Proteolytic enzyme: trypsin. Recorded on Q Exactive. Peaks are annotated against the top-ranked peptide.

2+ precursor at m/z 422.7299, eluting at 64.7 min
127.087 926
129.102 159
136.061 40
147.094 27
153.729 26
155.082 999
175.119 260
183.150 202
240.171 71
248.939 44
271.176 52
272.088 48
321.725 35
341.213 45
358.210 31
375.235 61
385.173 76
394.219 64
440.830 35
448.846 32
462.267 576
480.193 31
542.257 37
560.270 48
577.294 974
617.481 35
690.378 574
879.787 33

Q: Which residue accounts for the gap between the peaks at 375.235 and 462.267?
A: The spacing of 87.032 matches serine (S), whose residue mass is 87.032.

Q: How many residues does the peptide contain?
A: The peptide is 8 residues long.

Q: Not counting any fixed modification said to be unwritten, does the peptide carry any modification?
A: Modifications to report: none.

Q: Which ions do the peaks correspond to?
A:
ion	m/z
a2	127.087
b2	155.082
y1	175.119
a3	240.171
y2-NH3	271.176
y3-NH3	358.210
y3	375.235
y7++	394.219
y4	462.267
y5-NH3	560.270
y5	577.294
y6	690.378

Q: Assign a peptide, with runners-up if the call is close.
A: GPIDSSIR
Confidence: 0.99

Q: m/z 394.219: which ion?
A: At m/z 394.219 the ion is y7++, which denotes the last 7 residues (PIDSSIR), charge 2+.